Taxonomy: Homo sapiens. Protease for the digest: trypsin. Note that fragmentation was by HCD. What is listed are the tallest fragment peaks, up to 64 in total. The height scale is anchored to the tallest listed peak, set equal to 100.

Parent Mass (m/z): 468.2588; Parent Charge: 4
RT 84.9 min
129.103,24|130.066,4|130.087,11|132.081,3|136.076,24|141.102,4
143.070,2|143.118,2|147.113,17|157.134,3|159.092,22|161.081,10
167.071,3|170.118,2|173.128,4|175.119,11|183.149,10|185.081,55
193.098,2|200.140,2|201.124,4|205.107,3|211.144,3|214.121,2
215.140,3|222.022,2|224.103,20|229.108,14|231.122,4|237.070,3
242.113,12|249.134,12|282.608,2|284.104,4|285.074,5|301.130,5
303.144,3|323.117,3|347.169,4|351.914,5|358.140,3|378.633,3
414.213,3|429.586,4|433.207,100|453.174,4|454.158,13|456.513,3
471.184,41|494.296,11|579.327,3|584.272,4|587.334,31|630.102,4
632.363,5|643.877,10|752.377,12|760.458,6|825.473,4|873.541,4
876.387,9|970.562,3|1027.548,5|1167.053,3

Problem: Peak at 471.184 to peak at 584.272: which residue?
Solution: Spacing 113.088 -> leucine or isoleucine (L/I), residue mass 113.084.

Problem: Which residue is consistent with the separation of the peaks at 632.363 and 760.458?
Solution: gap=128.095; residue=lysine (K); residue mass=128.095

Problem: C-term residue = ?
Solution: K, lysine.

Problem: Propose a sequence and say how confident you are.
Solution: {"[Acetyl]-AQNDLIWNIKDELKK": "99%"}

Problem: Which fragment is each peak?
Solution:
y1 147.113
y5 632.363
y6 760.458
y7 873.541
y8^2 494.296
y9^2 587.334
y10^2 643.877
y10^3 429.586
b2 242.113
b4 471.184
b5 584.272
y1-H2O 129.103
y1-NH3 130.087
y8-NH3 970.562
b2-H2O 224.103
b4-H2O 453.174
b4-NH3 454.158
a2 214.121
int(IWN) 414.213
imm(W) 159.092

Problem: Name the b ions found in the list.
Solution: b2, b4 and b5.